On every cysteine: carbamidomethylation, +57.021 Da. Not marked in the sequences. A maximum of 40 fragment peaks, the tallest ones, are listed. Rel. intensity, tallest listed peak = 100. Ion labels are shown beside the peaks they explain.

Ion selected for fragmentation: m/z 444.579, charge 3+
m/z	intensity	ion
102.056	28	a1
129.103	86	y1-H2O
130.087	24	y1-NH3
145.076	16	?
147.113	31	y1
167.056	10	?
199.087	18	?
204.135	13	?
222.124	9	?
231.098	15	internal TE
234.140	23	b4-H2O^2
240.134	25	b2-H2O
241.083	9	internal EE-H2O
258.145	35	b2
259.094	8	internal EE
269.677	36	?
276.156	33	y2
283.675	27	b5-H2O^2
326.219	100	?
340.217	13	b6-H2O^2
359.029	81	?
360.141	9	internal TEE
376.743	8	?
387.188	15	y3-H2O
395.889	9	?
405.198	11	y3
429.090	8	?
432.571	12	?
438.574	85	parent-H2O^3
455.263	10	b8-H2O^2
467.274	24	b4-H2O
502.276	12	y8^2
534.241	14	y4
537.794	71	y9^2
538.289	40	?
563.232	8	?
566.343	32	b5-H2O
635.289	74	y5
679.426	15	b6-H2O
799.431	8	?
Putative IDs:
* EKARVITEEEK 99%
PTMs: none | Calculated monoisotopic mass: 1330.7092 Da | Backbone bonds with an ion: 7 of 10 | Organism: Homo sapiens | Residues the ladder does not order: E1-K2, R4-I6

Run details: This one is from Homo sapiens. Conditions of this sample: material: colorectal tissue, microdissected cells (FFPE); clinical group: normal mucosa. The digestion used trypsin. Peptides were fragmented with HCD.